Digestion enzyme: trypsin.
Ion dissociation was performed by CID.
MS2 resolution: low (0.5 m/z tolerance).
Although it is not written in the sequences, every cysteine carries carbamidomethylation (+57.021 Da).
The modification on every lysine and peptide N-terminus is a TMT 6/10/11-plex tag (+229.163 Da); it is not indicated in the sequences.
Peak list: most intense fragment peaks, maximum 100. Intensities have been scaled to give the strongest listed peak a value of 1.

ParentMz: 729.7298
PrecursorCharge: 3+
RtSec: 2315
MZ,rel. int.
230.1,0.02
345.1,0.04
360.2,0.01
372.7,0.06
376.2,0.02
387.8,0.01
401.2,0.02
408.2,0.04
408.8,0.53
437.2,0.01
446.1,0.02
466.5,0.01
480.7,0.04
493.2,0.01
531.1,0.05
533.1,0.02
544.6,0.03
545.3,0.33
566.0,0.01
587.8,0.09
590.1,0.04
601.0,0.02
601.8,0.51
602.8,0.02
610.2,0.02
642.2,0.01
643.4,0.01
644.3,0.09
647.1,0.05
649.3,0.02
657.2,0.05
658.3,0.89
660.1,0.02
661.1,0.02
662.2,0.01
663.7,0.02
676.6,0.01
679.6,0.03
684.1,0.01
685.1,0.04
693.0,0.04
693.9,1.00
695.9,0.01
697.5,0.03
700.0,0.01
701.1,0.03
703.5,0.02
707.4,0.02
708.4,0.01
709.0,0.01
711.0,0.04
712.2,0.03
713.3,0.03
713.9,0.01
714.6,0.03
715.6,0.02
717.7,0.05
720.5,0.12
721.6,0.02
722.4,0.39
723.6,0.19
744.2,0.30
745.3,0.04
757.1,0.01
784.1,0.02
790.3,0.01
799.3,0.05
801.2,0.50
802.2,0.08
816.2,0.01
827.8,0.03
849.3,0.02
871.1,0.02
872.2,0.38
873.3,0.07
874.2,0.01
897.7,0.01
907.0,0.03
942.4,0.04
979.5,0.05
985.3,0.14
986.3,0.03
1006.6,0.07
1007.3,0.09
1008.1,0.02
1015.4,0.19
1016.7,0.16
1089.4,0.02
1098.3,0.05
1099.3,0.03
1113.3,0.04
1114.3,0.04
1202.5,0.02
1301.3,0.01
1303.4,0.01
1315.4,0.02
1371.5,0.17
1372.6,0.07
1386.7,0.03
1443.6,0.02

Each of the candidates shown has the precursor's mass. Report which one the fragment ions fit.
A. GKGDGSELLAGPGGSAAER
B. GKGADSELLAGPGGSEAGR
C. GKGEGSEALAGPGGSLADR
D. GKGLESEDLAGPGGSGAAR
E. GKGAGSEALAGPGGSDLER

A; GKGDGSELLAGPGGSAAER.

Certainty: near certain
Labelled peaks: 693.9 b(10)++; 658.3 b(9)++; 408.8 b(4)++; 601.8 b(8)++; 801.2 y(9)+; 722.4 b(11)++; 872.2 y(10)+; 545.3 b(7)++; 744.2 y(8)+; 723.6 p-H2O+++; 1371.5 y(15)+; 985.3 y(11)+; 644.3 b(2)+; 1007.3 b(18)++; 802.2 y(9)+ iso1; 1372.6 y(15)+ iso1; 372.7 y(8)++; 1098.3 y(12)+; 647.1 y(7)+; 745.3 y(8)+ iso1; 590.1 y(6)+; 480.7 b(6)++; 1099.3 y(12)+ iso1; 827.8 b(14)++; 907.0 b(16)++; 986.3 y(11)+ iso1; 1386.7 b(10)+; 401.2 y(9)++; 1202.5 b(8)+